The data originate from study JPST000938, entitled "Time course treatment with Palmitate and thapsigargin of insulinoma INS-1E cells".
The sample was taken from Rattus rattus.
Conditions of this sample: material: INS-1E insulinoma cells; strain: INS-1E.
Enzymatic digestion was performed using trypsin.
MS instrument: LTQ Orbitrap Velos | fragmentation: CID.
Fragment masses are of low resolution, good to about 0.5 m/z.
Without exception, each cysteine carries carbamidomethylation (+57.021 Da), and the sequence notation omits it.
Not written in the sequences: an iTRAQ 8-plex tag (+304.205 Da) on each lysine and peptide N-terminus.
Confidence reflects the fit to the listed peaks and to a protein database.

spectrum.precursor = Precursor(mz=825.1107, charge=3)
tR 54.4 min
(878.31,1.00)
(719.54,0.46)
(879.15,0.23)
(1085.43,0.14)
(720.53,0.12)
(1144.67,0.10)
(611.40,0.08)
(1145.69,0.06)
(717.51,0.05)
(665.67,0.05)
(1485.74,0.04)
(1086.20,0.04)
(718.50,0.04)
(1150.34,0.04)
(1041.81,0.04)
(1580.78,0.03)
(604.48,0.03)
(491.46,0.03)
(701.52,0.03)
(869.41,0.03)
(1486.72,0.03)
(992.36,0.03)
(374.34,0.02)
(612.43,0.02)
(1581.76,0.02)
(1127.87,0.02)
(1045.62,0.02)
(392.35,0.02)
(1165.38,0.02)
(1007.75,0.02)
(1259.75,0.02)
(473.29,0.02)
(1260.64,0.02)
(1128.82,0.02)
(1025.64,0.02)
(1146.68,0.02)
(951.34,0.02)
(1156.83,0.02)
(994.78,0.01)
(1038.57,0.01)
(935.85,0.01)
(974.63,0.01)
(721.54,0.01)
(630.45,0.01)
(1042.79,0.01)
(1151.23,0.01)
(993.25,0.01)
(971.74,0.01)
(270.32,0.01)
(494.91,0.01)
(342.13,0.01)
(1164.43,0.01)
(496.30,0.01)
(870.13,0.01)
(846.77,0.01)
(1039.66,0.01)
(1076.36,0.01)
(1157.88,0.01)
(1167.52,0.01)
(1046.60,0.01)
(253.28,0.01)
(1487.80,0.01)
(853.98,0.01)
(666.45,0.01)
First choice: SVIDLRPEDVAQESGILGDR 99%
Mods: only the fixed ones
Calculated monoisotopic mass: 2472.3127 Da
Protein match: Synaptotagmin-like protein 4 (Sytl4, Q8VHQ7)
What each peak is: b2 491.46; b3 604.48; b9++ 665.67; b4-H2O 701.52; y7 717.51; b4 719.54; b4 13C 720.53; y16++ 878.31; y18++ 992.36; y19++ 1041.81; y10 1045.62; y10 13C 1046.60; y11 1144.67; y11 13C 1145.69; b19++ 1150.34; y14 1485.74; y14 13C 1486.72